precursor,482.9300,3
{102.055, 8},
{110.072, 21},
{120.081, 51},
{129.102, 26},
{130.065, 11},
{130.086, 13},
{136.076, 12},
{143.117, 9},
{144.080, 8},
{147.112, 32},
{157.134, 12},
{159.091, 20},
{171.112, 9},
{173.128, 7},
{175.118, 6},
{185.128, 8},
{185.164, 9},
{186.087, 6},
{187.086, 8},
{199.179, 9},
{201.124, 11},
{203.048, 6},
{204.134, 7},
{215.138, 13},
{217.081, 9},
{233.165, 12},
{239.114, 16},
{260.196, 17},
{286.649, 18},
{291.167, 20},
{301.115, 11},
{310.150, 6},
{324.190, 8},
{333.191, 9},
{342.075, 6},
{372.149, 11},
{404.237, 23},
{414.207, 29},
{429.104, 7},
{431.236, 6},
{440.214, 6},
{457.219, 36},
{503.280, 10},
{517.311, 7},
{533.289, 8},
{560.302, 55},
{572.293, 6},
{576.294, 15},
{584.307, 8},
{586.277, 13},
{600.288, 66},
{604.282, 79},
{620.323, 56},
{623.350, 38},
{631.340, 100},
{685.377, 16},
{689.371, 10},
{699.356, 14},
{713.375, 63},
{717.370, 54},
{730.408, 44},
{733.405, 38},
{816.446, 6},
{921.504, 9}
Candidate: HTAFFLVAGNELK
Certainty: very strong, 99%
Modifications: none; Matched intensity: 57%; Cleavages seen: 10 of 12; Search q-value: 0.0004
Fragment ions:
{102.055, 8} "imm(E)",
{110.072, 21} "imm(H)",
{120.081, 51} "imm(F)",
{129.102, 26} "y1-H2O",
{130.065, 11} "?",
{130.086, 13} "y1-NH3",
{136.076, 12} "?",
{143.117, 9} "internal VA-CO",
{144.080, 8} "?",
{147.112, 32} "y1",
{157.134, 12} "?",
{159.091, 20} "?",
{171.112, 9} "internal VA",
{173.128, 7} "?",
{175.118, 6} "?",
{185.128, 8} "?",
{185.164, 9} "?",
{186.087, 6} "?",
{187.086, 8} "?",
{199.179, 9} "?",
{201.124, 11} "?",
{203.048, 6} "?",
{204.134, 7} "?",
{215.138, 13} "?",
{217.081, 9} "?",
{233.165, 12} "?",
{239.114, 16} "b2",
{260.196, 17} "y2",
{286.649, 18} "?",
{291.167, 20} "?",
{301.115, 11} "internal GNE",
{310.150, 6} "b3",
{324.190, 8} "?",
{333.191, 9} "?",
{342.075, 6} "?",
{372.149, 11} "internal AGNE",
{404.237, 23} "?",
{414.207, 29} "?",
{429.104, 7} "?",
{431.236, 6} "?",
{440.214, 6} "?",
{457.219, 36} "b4",
{503.280, 10} "y4",
{517.311, 7} "?",
{533.289, 8} "?",
{560.302, 55} "y5",
{572.293, 6} "?",
{576.294, 15} "a5",
{584.307, 8} "?",
{586.277, 13} "b5-H2O",
{600.288, 66} "?",
{604.282, 79} "b5",
{620.323, 56} "?",
{623.350, 38} "?",
{631.340, 100} "y6",
{685.377, 16} "?",
{689.371, 10} "a6",
{699.356, 14} "b6-H2O",
{713.375, 63} "y7-NH3",
{717.370, 54} "b6",
{730.408, 44} "y7",
{733.405, 38} "?",
{816.446, 6} "b7",
{921.504, 9} "?"

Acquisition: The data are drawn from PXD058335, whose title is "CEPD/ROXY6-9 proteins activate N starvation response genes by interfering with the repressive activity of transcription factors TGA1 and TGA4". The sample was prepared from Arabidopsis thaliana. Sample details: strain: Col-0; material: root; treatment: biotin 150 µM, 1 h; extract: streptavidin pull-down of biotinylated proteins. Protease for the digest: trypsin. Tandem mass spectra were obtained on Q Exactive HF. Note that fragments of known charge are reported as if singly charged.